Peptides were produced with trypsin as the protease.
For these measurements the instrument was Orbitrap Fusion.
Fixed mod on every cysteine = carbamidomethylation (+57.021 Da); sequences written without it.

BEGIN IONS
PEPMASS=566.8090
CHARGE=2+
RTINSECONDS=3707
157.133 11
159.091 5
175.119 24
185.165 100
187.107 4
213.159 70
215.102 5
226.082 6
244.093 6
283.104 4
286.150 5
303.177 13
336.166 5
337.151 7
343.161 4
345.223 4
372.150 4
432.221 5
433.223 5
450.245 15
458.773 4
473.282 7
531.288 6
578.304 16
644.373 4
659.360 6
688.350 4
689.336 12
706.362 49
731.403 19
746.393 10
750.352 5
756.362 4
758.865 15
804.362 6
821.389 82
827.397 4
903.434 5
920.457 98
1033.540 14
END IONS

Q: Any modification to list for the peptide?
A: None.

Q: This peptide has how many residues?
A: A total of 9 residues.

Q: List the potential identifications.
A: VLVDQQFQR (prob. 0.99)

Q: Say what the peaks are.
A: {"y1": 175.119, "y2": 303.177, "y3": 450.245, "y4": 578.304, "y5": 706.362, "y6": 821.389, "y7": 920.457, "y8": 1033.540, "b2": 213.159, "y2-NH3": 286.150, "y3-NH3": 433.223, "y5-NH3": 689.336, "y6-NH3": 804.362, "y7-NH3": 903.434, "a2": 185.165, "internal VD-CO": 187.107, "internal VD": 215.102, "internal DQ": 244.093, "internal VDQ": 343.161, "internal DQQ": 372.150}
Probable co-eluting peptide: ALGNRDEAQSWQAVR (3+), giving y3 345.223, y4 473.282, y5 659.360, y6 746.393, b7 756.362, b8 827.397